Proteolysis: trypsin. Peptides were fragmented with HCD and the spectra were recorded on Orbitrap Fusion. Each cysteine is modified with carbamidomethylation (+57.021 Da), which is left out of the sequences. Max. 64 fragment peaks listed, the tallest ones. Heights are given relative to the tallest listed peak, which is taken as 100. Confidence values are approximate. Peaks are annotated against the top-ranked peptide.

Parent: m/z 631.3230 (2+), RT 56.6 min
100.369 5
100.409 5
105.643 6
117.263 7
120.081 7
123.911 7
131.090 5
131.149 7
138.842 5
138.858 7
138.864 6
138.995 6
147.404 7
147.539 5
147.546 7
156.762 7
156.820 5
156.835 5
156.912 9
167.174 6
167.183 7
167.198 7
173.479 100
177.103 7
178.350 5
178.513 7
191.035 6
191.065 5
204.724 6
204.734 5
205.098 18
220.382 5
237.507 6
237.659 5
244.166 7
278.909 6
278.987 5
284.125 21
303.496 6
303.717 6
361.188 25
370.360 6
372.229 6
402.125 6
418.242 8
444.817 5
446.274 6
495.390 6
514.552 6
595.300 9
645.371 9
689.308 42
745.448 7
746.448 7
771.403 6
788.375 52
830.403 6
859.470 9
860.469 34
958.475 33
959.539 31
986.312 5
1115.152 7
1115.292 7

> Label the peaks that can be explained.
244.166 is y2 +PK, 689.308 is y6, 788.375 is y7 +V, 958.475 is y9 +GI, 205.098 is b2 +GF, 361.188 is b4 +VG, 177.103 is a2, 120.081 is Imm-F

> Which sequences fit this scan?
GFVGIVGCNNPK, 0.99

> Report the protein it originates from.
Carbon monoxide dehydrogenase (cooS, Q72A99), residues 441 to 452.

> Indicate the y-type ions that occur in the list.
y2, y6, y7 and y9.

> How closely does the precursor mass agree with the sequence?
Expected m/z 631.3215; deviation +2.3 ppm.

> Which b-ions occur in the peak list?
b2 and b4.